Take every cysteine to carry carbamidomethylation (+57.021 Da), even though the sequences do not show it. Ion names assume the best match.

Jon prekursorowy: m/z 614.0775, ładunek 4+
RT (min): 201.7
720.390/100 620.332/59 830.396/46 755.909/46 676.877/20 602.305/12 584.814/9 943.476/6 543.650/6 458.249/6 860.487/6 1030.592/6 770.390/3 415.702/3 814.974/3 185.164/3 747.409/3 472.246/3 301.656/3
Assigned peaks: 602.305 y5, 301.656 y5++, 770.390 y7 +PA, 584.814 y10++ +ERL, 620.332 y11++ +A, 676.877 y12++ +L, 720.390 y13++ +S, 755.909 y14++ +A, 830.396 b7, 415.702 b7++, 943.476 b8 +L, 472.246 b8++
Possible sequences:
#1 TSRLEENLASLAERLPAPCLGR 90%
Precursor mass error: -1.9 ppm
Matched intensity: 91%
Backbone bonds with an ion: 8 of 21
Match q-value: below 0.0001
Source protein: ATP-dependent dethiobiotin synthetase BioD (bioD, Q88QW8)
Protein's organism: Pseudomonas putida
Precursor neutral mass: 2452.281 Da
Residues the ladder does not order: T1-N7, E13-L15, P16-A17, P18-R22

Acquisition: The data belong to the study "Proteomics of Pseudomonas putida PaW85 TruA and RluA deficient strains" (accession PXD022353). Organism of origin: Pseudomonas putida KT2440. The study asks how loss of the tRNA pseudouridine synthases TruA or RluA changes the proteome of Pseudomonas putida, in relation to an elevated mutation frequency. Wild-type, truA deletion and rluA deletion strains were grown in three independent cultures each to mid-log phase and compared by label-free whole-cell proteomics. Recorded for this sample: strain: PaW85 (KT2440 isogenic); material: whole cells; genotype: rluA deletion; medium: M9 glucose + casamino acids; time: mid-log phase. Cleavage enzyme: trypsin. Instrument | LTQ Orbitrap XL.